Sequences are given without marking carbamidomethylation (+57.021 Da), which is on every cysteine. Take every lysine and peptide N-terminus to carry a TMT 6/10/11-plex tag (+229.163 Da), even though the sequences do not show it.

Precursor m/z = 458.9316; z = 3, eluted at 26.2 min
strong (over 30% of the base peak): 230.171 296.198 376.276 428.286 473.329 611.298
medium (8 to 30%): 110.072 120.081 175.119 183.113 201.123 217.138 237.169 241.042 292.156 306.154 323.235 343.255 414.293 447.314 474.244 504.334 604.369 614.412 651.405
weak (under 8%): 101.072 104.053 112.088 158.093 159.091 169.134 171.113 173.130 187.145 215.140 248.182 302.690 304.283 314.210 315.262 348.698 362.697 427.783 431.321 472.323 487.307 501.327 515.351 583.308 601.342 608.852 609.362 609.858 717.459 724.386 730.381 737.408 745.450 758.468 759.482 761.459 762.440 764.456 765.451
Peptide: EDHIFQK, 95%
Calculated monoisotopic mass: 1373.7709 Da | Precursor error: +1.5 ppm | Intensity explained: 35% | Protein's organism: Rattus norvegicus | Order not shown by the fragments: E1-D2
Fragment ions: y1 at 376.276, y2 at 504.334, y3 at 651.405, b2 at 474.244, b3 at 611.298, b3++ at 306.154, b4 at 724.386, b4++ at 362.697, y2-NH3 at 487.307, a3 at 583.308, imm(Q) at 101.072, imm(H) at 110.072, imm(F) at 120.081, tag ion at 230.171

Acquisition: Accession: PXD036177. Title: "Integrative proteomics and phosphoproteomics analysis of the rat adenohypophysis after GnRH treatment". The sample was obtained from Rattus norvegicus. Experimental condition: material: adenohypophysis; multiplexed conditions: negative control and GnRH (gonadorelin) treated. Protein digestion was performed with trypsin. The measurements used Q Exactive HF as the mass spectrometer and HCD for fragmentation.